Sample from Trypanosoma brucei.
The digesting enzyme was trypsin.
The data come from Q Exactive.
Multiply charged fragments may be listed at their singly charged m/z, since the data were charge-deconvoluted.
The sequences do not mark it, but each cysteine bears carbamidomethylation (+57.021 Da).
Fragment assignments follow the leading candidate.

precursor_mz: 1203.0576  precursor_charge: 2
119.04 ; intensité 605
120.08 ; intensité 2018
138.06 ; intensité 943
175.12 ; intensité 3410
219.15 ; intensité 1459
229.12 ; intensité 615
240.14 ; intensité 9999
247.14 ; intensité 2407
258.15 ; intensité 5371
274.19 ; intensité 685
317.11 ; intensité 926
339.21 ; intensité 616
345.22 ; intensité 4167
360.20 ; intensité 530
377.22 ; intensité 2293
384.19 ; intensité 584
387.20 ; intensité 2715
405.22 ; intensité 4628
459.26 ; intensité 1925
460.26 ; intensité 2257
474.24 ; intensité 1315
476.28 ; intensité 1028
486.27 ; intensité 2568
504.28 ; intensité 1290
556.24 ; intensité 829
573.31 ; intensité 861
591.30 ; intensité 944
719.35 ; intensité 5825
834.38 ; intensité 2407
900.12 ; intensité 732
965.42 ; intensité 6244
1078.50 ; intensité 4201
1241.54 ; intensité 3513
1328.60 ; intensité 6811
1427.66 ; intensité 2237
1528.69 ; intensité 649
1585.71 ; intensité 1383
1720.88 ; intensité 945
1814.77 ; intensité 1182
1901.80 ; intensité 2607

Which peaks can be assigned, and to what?
175.12 y1
274.19 y2
345.22 y3
460.26 y4
591.30 y5
719.35 y6
834.38 y7
965.42 y8
1078.50 y9
1241.54 y10
1328.60 y11
1427.66 y12
1528.69 y13
1585.71 y14
1814.77 y17
1901.80 y18
258.15 b3
405.22 b4
504.28 b5
240.14 b3-H2O
387.20 b4-H2O
486.27 b5-H2O
573.31 b6-H2O
377.22 a4
476.28 a5
219.15 internal VF-CO
247.14 internal VF
317.11 internal SGGD
120.08 Imm-F

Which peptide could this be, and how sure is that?
#1 GTVFVSGGDGTVSYIMDQMDAVR 99%

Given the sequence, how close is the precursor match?
The calculated m/z comes out at 1203.0592, for an error of -1.4 ppm.

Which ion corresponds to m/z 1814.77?
The ion observed at m/z 1814.77 is y17. It represents the last 17 residues (GGDGTVSYIMDQMDAVR), charge 1+.